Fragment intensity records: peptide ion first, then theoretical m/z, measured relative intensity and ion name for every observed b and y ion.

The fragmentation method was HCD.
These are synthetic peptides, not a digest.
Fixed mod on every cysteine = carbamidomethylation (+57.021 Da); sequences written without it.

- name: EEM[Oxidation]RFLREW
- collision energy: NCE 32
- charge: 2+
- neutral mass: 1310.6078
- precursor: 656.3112
Ion m/z | Abundance | Annotation
205.097 | 3808 | y1
259.092 | 1904 | b2
453.751 | 2142 | y6²⁺
489.745 | 3332 | b7²⁺
490.241 | 4523 | y3
527.269 | 9999 | y7²⁺
554.266 | 3571 | b8²⁺
562.229 | 714 | b4
591.790 | 2856 | y8²⁺
603.325 | 4047 | y4
750.393 | 7382 | y5
822.381 | 952 | b6

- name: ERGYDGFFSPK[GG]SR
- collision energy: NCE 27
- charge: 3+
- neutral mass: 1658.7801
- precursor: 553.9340
Ion m/z | Abundance | Annotation
175.119 | 100 | y1
262.151 | 400 | y2
301.174 | 5800 | y4²⁺
339.646 | 100 | b6²⁺
344.690 | 2900 | y5²⁺
413.180 | 700 | b7²⁺
418.225 | 1000 | y6²⁺
486.714 | 500 | b8²⁺
504.289 | 800 | y3
506.236 | 100 | b4
530.230 | 900 | b9²⁺
601.342 | 9999 | y4
621.263 | 900 | b5
678.284 | 3000 | b6
688.374 | 5898 | y5
825.353 | 7001 | b7
835.442 | 2199 | y6
972.421 | 1899 | b8
1059.453 | 700 | b9

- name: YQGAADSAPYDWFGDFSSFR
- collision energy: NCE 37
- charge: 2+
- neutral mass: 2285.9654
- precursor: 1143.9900
Ion m/z | Abundance | Annotation
175.119 | 2700 | y1
292.129 | 4799 | b2
322.187 | 1000 | y2
349.151 | 4799 | b3
409.219 | 700 | y3
420.188 | 600 | b4
496.251 | 1400 | y4
643.320 | 9999 | y5
758.347 | 800 | y6
815.368 | 2900 | y7
962.437 | 2600 | y8
1148.516 | 7900 | y9
1263.543 | 1300 | y10
1426.606 | 600 | y11
1523.659 | 6601 | y12
1594.696 | 1000 | y13
1681.728 | 1200 | y14
1796.755 | 500 | y15
1867.792 | 400 | y16

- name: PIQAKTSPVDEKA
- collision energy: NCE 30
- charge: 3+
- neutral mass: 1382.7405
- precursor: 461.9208
Ion m/z | Abundance | Annotation
211.144 | 7592 | b2
218.150 | 5302 | y2
320.195 | 1326 | b6²⁺
329.674 | 9999 | y6²⁺
339.203 | 5663 | b3
347.193 | 7226 | y3
363.711 | 2169 | b7²⁺
373.190 | 1326 | y7²⁺
410.240 | 2651 | b4
412.237 | 1566 | b8²⁺
487.761 | 1084 | y9²⁺
519.285 | 4458 | b10²⁺
523.280 | 1927 | y10²⁺
538.335 | 1445 | b5
561.288 | 3132 | y5
587.309 | 5781 | y11²⁺
639.382 | 723 | b6
643.851 | 5541 | y12²⁺
658.341 | 9398 | y6
726.414 | 1326 | b7
745.373 | 2529 | y7
846.420 | 2651 | y8
974.515 | 1084 | y9
1045.552 | 1084 | y10

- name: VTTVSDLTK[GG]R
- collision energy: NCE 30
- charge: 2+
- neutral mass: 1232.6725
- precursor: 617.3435
Ion m/z | Abundance | Annotation
175.119 | 1200 | y1
201.123 | 2300 | b2
302.171 | 600 | b3
401.239 | 200 | b4
417.257 | 300 | y2
466.762 | 500 | y7²⁺
517.285 | 700 | y8²⁺
518.305 | 1400 | y3
567.809 | 600 | y9²⁺
631.389 | 1500 | y4
746.416 | 2199 | y5
833.448 | 9999 | y6
932.516 | 3000 | y7
1033.564 | 3701 | y8
1134.611 | 500 | y9

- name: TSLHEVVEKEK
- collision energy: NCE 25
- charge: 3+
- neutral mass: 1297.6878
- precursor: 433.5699
Ion m/z | Abundance | Annotation
147.113 | 1500 | y1
189.087 | 2600 | b2
202.629 | 100 | y3²⁺
267.150 | 200 | y4²⁺
276.155 | 700 | y2
284.640 | 500 | b5²⁺
316.684 | 900 | y5²⁺
334.174 | 600 | b6²⁺
366.219 | 400 | y6²⁺
383.708 | 200 | b7²⁺
404.250 | 1200 | y3
430.740 | 400 | y7²⁺
439.230 | 500 | b4
499.269 | 6601 | y8²⁺
533.293 | 3601 | y4
555.811 | 9198 | y9²⁺
568.273 | 1200 | b5
576.798 | 1000 | b10²⁺
599.327 | 9999 | y10²⁺
632.361 | 2500 | y5
667.341 | 2099 | b6
731.430 | 900 | y6
766.409 | 400 | b7
860.472 | 1300 | y7
895.452 | 300 | b8
997.531 | 200 | y8

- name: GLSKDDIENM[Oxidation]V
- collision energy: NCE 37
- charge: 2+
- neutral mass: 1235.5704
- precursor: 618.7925
Ion m/z | Abundance | Annotation
118.086 | 1548 | y1
171.113 | 9521 | b2
258.145 | 2262 | b3
265.122 | 7382 | y2
379.165 | 2262 | y3
386.240 | 952 | b4
501.267 | 4284 | b5
616.294 | 9999 | b6
729.378 | 8334 | b7
858.420 | 7143 | b8
972.463 | 5000 | b9